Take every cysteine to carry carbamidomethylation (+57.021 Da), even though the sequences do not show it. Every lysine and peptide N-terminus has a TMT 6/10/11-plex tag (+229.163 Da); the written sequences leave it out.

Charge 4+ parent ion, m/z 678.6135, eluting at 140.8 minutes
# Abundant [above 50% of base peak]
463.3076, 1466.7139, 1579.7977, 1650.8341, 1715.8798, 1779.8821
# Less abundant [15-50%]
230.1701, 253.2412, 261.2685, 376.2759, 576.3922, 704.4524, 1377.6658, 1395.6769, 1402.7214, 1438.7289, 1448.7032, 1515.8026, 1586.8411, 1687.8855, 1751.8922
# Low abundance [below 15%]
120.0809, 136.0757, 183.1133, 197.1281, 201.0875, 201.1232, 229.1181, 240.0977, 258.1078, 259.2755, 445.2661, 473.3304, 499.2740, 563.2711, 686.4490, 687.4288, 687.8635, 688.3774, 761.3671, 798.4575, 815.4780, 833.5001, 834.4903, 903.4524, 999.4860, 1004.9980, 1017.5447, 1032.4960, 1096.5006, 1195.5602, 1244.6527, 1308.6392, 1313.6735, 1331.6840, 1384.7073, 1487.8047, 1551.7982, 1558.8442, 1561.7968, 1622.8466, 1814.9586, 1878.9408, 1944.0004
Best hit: AM[Oxidation]DFDRDVLSALAEVEQLSK
Probability correct: 0.99
PTMs: oxidation on M2 | Chemical formula: C112[13C]8H197N27[15N]2O39S | Monoisotopic mass: 2710.4253 Da | Matched intensity: 84% | Cleavages seen: 14 of 19 | Protein match: Laminin subunit beta-1 (Lamb1, P02469) | Position in protein: 1444-1463 | Protein's organism: Mus musculus | Precursor neutral mass: 2710.425 Da
Assignments: b11 (1466.7139), b14 (1779.8821), y2 (463.3076), b12 (1579.7977), b14-64 (1715.8798), b13 (1650.8341), b12-64 (1515.8026), b13-64 (1586.8411), y3 (576.3922), b11-64 (1402.7214), y1 (376.2759), b10 (1395.6769), b10-18 (1377.6658), tag ion (230.1701), y4 (704.4524), a14 (1751.8922), b11-18 (1448.7032), a12 (1551.7982), b10-64 (1331.6840), b8 (1195.5602), b16-64 (1944.0004), b9 (1308.6392), y5 (833.5001), b15 (1878.9408), y4-17 (687.4288), b7 (1096.5006), int(LS) (201.1232), int(AE) (201.0875), b15-64 (1814.9586), int(EQ-18) (240.0977), immonium F (120.0809), b7-64 (1032.4960), y5-18 (815.4780), int(EV) (229.1181), b3-64 (499.2740), int(LS-18) (183.1133), b5-64 (761.3671), a13 (1622.8466), b3 (563.2711), int(EQ) (258.1078), b12-18 (1561.7968), b9-64 (1244.6527)

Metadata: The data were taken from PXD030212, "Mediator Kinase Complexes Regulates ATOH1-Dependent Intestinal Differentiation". The sample analysed here came from Mus musculus. Recorded for this sample: material: small intestinal organoids. Proteins were cut into peptides with trypsin. Mass spectrometer: Orbitrap Exploris 480.